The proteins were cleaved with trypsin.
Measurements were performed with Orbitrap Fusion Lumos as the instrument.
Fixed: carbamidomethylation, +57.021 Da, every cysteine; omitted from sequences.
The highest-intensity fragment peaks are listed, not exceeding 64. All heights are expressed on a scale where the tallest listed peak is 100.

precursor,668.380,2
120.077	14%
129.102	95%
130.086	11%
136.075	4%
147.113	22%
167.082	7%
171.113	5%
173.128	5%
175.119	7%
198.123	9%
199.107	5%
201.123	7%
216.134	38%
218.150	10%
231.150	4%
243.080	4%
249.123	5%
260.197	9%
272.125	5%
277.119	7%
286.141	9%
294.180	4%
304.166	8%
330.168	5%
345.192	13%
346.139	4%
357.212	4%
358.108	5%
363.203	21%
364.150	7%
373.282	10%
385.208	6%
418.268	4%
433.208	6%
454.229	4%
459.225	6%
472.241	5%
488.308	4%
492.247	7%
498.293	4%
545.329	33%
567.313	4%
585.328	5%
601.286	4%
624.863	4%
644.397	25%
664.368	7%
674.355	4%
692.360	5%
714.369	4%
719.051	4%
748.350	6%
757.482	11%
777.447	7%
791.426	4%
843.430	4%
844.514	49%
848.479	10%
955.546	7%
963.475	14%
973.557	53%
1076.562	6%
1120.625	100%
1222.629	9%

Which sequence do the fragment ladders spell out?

For precursor m/z 668.380 and charge 2+: neutral mass 1334.745 Da.

y ions read from the C-terminal end; the starting point is water plus a proton (19.018):
y1 147.113: +128.095 = K
y2 260.197: +113.084 = L/I
y3 373.282: +113.085 = L/I
y4 488.308: +115.026 = D
y5 545.329: +57.021 = G
y6 644.397: +99.068 = V
y7 757.482: +113.085 = L/I
y8 844.514: +87.032 = S
y9 973.557: +129.043 = E
y10 1120.625: +147.068 = F
From: last y ion; to: whole peptide (MH+); difference: 215.13 = a gap that could be K + S

b series, N-terminal end first, starting from the mass of a proton (1.007):
b2 216.134: +215.127 = a gap that could be K + S
b3 363.203: +147.069 = F
b4 492.247: +129.044 = E
b6 692.360: +200.113 = a gap that could be L/I + S, or T + V
b7 791.426: +99.066 = V
b9 963.475: +172.049 = a gap that could be D + G
b10 1076.562: +113.087 = L/I
Subtracting water and the last b ion from MH+: 241.18 = a gap that could be K + L/I

Combined: [215.127]FESLVGDLLK. These steps give only the mass of each gap. L stands for leucine or isoleucine, which have the same mass.

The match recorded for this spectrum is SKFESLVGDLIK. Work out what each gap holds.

SK weighs 215.127, for the gap of 215.127.
Its calculated mass is 1334.745 Da, and the precursor gives 1334.745.

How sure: 99%
Labelled peaks:
129.102 y1-H2O
130.086 y1-NH3
147.113 y1
173.128 int SL-CO
198.123 b2-H2O
199.107 b2-NH3
201.123 int SL
216.134 b2
249.123 int FE-CO
260.197 y2
272.125 int VGD
277.119 int FE
286.141 int GDL
330.168 int ESL
345.192 b3-H2O
346.139 int FES-H2O
357.212 int SLVG
363.203 b3
364.150 int FES
373.282 y3
385.208 int LVGD
488.308 y4
492.247 b4
545.329 y5
624.863 y11++
644.397 y6
664.368 a6
674.355 b6-H2O
692.360 b6
757.482 y7
791.426 b7
844.514 y8
955.546 y9-H2O
963.475 b9
973.557 y9
1076.562 b10
1120.625 y10